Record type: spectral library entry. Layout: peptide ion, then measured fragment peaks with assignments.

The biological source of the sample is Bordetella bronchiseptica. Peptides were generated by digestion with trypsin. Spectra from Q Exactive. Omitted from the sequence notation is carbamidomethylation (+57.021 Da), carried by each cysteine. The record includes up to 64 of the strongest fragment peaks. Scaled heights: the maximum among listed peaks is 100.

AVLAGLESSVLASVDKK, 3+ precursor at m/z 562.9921
101.071	2	int(AG-CO)
102.055	6	immonium E
129.066	2	int(AG)
129.102	16	y1-H2O
130.086	3	y1-NH3
143.118	100	a2
147.113	6	y1
157.133	13	int(LA-CO)
158.093	3	?
159.113	3	?
171.113	56	b2
175.119	5	?
185.129	14	int(LA)
185.165	3	?
197.128	3	?
199.072	3	int(ES-H2O)
214.155	3	?
215.139	3	?
217.081	2	int(ES)
226.119	4	?
239.174	4	?
242.150	26	int(LAG)
243.131	5	?
244.129	8	int(DK)
257.198	3	y2-H2O
262.151	9	?
274.139	2	int(SSV)
275.208	17	y2
284.197	13	b3
300.156	4	int(GLE)
302.135	2	int(SVD)
327.238	8	a4
330.165	2	int(LES)
343.197	3	int(VDK)
355.234	4	b4
371.192	5	int(AGLE)
385.170	3	?
390.234	9	y3
391.195	4	?
486.249	3	?
489.306	4	y4
504.276	8	?
576.335	14	y5
615.279	5	?
617.362	10	?
647.373	17	y6
688.333	3	?
698.322	6	?
716.334	11	?
727.414	2	?
728.392	4	?
745.420	10	?
760.458	20	y7
801.421	5	?
829.417	11	?
858.505	4	?
859.518	9	y8
914.509	3	?
942.500	2	?
946.553	9	y9
1033.589	16	y10
1144.627	3	y11-H2O
1162.634	10	y11
1332.723	2	y13
Chance of being right: 0.99

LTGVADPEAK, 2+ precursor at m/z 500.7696
101.072	3	?
101.108	8	immonium K
102.056	5	immonium E
110.072	4	?
120.081	3	?
125.108	11	?
129.103	100	y1-H2O
130.086	4	y1-NH3
131.082	3	int(TG-CO)
142.123	32	?
147.113	10	y1
152.107	16	?
157.098	7	int(GV)
158.093	4	?
159.077	10	int(TG)
169.134	10	?
173.092	3	?
175.119	13	?
183.149	7	?
185.165	4	?
187.144	48	a2
197.129	13	b2-H2O
197.165	8	?
199.108	6	int(PE-CO)
199.181	6	?
200.140	4	y2-H2O
201.124	5	y2-NH3
215.139	22	b2
218.150	32	y2
224.176	4	?
227.103	18	int(PE)
240.134	3	int(TGV-H2O)
242.186	6	?
254.150	17	b3-H2O
258.144	6	int(TGV)
270.181	5	?
272.161	4	b3
298.140	15	int(PEA)
316.149	4	?
323.244	3	?
329.182	5	y3-H2O
341.254	3	?
342.129	4	int(DPE)
343.162	4	int(GVAD)
343.233	4	?
373.182	4	?
390.208	5	?
413.166	4	int(ADPE)
426.234	4	y4-H2O
444.246	92	y4
484.203	3	?
489.280	8	?
559.270	9	y5
560.319	7	?
569.258	4	?
630.310	21	y6
640.296	4	?
659.386	26	?
729.378	6	y7
758.453	36	?
773.382	10	?
786.400	35	y8
871.538	13	?
887.448	13	y9
Chance of being right: 0.99